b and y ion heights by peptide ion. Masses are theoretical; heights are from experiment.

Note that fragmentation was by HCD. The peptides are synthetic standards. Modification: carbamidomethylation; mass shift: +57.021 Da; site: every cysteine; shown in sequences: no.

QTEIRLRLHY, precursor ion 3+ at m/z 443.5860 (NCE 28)
[182.0812:53] (y1),
[230.1135:4] (b2),
[319.1401:6] (y2),
[429.2589:6] (y6++),
[449.2669:4] (b7++),
[485.8009:62] (y7++),
[505.8089:2] (b8++),
[550.3222:55] (y8++),
[574.3384:40] (b9++),
[600.8460:100] (y9++),
[701.4093:4] (y5)

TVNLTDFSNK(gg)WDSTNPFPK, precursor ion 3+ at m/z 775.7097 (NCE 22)
[147.1128:2] (y1),
[201.1234:30] (b2),
[244.1656:7] (y2),
[315.1663:17] (b3),
[428.2504:9] (b4),
[488.2867:7] (y4),
[529.2980:3] (b5),
[546.2615:2] (y9++),
[602.3297:3] (y5),
[617.8068:2] (b10++),
[644.3250:2] (b6),
[667.3304:3] (y10++),
[710.8464:1] (b11++),
[724.3519:2] (y11++),
[767.8679:5] (y12++),
[768.3599:6] (b12++),
[790.4094:10] (y7),
[791.3934:3] (b7),
[841.4021:9] (y13++),
[878.4254:2] (b8),
[898.9155:16] (y14++),
[905.4363:16] (y8),
[949.4394:48] (y15++),
[1005.9814:20] (y16++),
[1063.0029:100] (y17++),
[1091.5156:12] (y9),
[1234.6062:1] (b10),
[1333.6536:1] (y10)

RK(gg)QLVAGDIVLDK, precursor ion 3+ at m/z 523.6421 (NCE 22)
[147.1128:2] (y1),
[262.1397:3] (y2),
[264.1561:2] (b3++),
[320.6981:17] (b4++),
[370.2323:58] (b5++),
[375.2238:5] (y3),
[399.2463:1] (b2),
[405.7509:31] (b6++),
[415.7346:13] (y8++),
[434.2616:5] (b7++),
[465.2687:8] (y9++),
[474.2922:9] (y4),
[491.7751:6] (b8++),
[521.8108:1] (y10++),
[527.3049:8] (b3),
[548.3171:5] (b9++),
[587.3763:5] (y5),
[597.8513:2] (b10++),
[640.3889:25] (b4),
[654.3933:2] (b11++),
[702.4033:9] (y6),
[711.9068:1] (b12++),
[739.4573:15] (b5),
[759.4247:55] (y7),
[810.4944:2] (b6),
[830.4618:100] (y8),
[929.5302:13] (y9),
[1042.6143:2] (y10)

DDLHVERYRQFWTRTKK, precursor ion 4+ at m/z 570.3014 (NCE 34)
[147.1128:22] (y1),
[231.0612:21] (b2),
[275.2078:3] (y2),
[481.2041:7] (b4),
[523.9636:10] (y11+++),
[566.9777:6] (y12+++),
[600.0005:35] (y13+++),
[633.4042:4] (y5),
[645.6868:100] (y14+++),
[683.3815:62] (y15+++),
[707.3911:6] (y10++),
[709.3151:3] (b6),
[711.3643:37] (b16+++),
[721.7239:19] (y16+++),
[730.3575:3] (b11++),
[819.4835:3] (y6),
[823.3972:1] (b12++),
[966.5519:3] (y7)

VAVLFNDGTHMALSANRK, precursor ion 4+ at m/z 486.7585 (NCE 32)
[147.1128:12] (y1),
[171.1128:72] (b2),
[270.1812:18] (b3),
[288.1666:3] (y5++),
[383.2653:2] (b4),
[395.8767:2] (y11+++),
[417.2568:5] (y3),
[445.7475:3] (y8++),
[488.2939:9] (y4),
[514.2769:17] (y9++),
[521.2562:10] (y14+++),
[558.9509:2] (y15+++),
[564.8008:5] (y10++),
[575.3260:28] (y5),
[593.3115:40] (y11++),
[650.8250:34] (y12++),
[688.4100:18] (y6),
[707.8464:83] (y13++),
[759.4471:26] (y7),
[764.3848:3] (b15++),
[781.3806:100] (y14++),
[837.9227:29] (y15++),
[890.4877:17] (y8),
[1027.5465:7] (y9),
[1128.5942:2] (y10),
[1185.6157:2] (y11),
[1300.6427:2] (y12)

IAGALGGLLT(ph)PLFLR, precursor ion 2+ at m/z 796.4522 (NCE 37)
[175.1190:20] (y1),
[185.1284:27] (b2),
[242.1499:77] (b3),
[288.2030:9] (y2),
[313.1870:29] (b4),
[435.2714:13] (y3),
[540.3140:6] (b7),
[645.4083:100] (y5),
[939.5063:3] (y7),
[1052.5905:4] (y8),
[1109.6118:4] (y9),
[1166.6333:11] (y10)

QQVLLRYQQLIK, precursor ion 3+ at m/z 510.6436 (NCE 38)
[147.1128:100] (y1),
[257.1244:12] (b2),
[260.1969:44] (y2),
[356.1928:3] (b3),
[373.2809:10] (y3),
[451.2664:25] (b7++),
[474.7849:15] (y7++),
[501.3395:5] (y4),
[515.2957:27] (b8++),
[531.3269:42] (y8++),
[587.8690:51] (y9++),
[629.3981:3] (y5),
[637.4032:25] (y10++),
[692.4090:3] (b11++),
[701.4324:1] (y11++),
[792.4614:5] (y6),
[901.5254:27] (b7),
[948.5625:1] (y7),
[1061.6466:3] (y8),
[1174.7307:1] (y9)

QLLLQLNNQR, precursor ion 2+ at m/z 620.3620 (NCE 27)
[175.1190:30] (y1),
[242.1499:55] (b2),
[303.1775:7] (y2),
[355.2340:52] (b3),
[386.7067:11] (y6++),
[417.2205:23] (y3),
[443.2487:16] (y7++),
[468.3181:11] (b4),
[499.7907:7] (y8++),
[531.2634:57] (y4),
[556.3328:2] (y9++),
[596.3766:7] (b5),
[644.3475:82] (y5),
[709.4607:2] (b6),
[772.4060:100] (y6),
[885.4901:73] (y7),
[998.5742:80] (y8)

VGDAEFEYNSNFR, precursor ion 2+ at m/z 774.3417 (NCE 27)
[157.0972:5] (b2),
[175.1190:5] (y1),
[272.1241:32] (b3),
[322.1874:6] (y2),
[343.1612:16] (b4),
[436.2303:6] (y3),
[472.2038:23] (b5),
[523.2623:17] (y4),
[538.7434:3] (y8++),
[603.2647:1] (y9++),
[619.2722:11] (b6),
[637.3052:34] (y5),
[638.7833:2] (y10++),
[724.8075:2] (y12++),
[748.3148:9] (b7),
[800.3686:67] (y6),
[911.3781:6] (b8),
[929.4112:70] (y7),
[1025.4210:1] (b9),
[1076.4796:100] (y8),
[1205.5222:37] (y9),
[1276.5593:9] (y10),
[1391.5862:4] (y11),
[1448.6077:5] (y12)

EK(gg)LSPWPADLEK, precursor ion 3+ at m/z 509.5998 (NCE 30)
[147.1128:4] (y1),
[243.1396:1] (b3++),
[276.1554:2] (y2),
[335.1819:2] (b5++),
[336.6818:31] (y6++),
[372.1878:4] (b2),
[389.2395:5] (y3),
[478.2478:1] (y8++),
[485.2718:2] (b3),
[504.2664:7] (y4),
[572.3038:11] (b4),
[575.3035:13] (y5),
[626.3220:2] (b10++),
[669.3566:11] (b5),
[672.3563:100] (y6),
[855.4359:5] (b6),
[858.4356:2] (y7)

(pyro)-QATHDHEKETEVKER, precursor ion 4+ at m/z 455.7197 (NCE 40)
[175.1190:48] (y1),
[183.0764:6] (b2),
[216.6319:7] (y3++),
[225.0945:5] (b6+++),
[266.1661:19] (y4++),
[284.1241:3] (b3),
[304.1616:67] (y2),
[330.6874:2] (y5++),
[337.1381:8] (b6++),
[381.2112:5] (y6++),
[401.6594:4] (b7++),
[421.1830:17] (b4),
[428.8896:5] (y10+++),
[432.2565:100] (y3),
[445.7325:3] (y7++),
[465.7068:7] (b8++),
[467.2319:3] (y11+++),
[506.2391:4] (b13+++),
[509.7800:4] (y8++),
[512.9182:4] (y12+++),
[530.2281:9] (b9++),
[531.3250:32] (y4),
[536.2100:32] (b5),
[546.6008:2] (y13+++),
[574.3013:3] (y9++),
[580.7520:6] (b10++),
[642.8307:3] (y10++),
[645.2733:15] (b11++),
[660.3675:13] (y5),
[673.2689:17] (b6),
[700.3442:2] (y11++),
[761.4152:19] (y6),
[802.3115:15] (b7),
[890.4578:14] (y7),
[930.4064:3] (b8),
[1018.5527:2] (y8)

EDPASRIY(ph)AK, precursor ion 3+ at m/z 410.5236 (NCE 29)
[147.1128:11] (y1),
[218.1499:5] (y2),
[245.0768:5] (b2),
[365.6860:2] (y5++),
[409.2020:24] (y6++),
[444.7206:72] (y7++),
[461.1796:4] (y3),
[493.2470:100] (y8++),
[550.7604:2] (y9++),
[574.2637:2] (y4),
[817.3968:5] (y6),
[888.4339:6] (y7)

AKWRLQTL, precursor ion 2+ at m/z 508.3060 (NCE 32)
[132.1019:36] (y1),
[200.1394:12] (b2),
[233.1496:12] (y2),
[392.2348:4] (b6++),
[442.7587:6] (b7++),
[472.7874:12] (y7++),
[542.3198:6] (b4),
[630.3933:10] (y5),
[655.4039:4] (b5),
[783.4624:18] (b6),
[816.4727:100] (y6),
[884.5101:2] (b7)

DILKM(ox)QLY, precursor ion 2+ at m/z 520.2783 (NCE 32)
[182.0812:100] (y1),
[229.1183:58] (b2),
[295.1652:12] (y2),
[309.1700:2] (b5++),
[342.2024:10] (b3),
[373.1993:2] (b6++),
[423.2238:1] (y3),
[470.2973:9] (b4),
[570.2592:6] (y4),
[617.3327:17] (b5),
[698.3542:21] (y5),
[745.3913:67] (b6),
[811.4382:32] (y6),
[858.4753:11] (b7)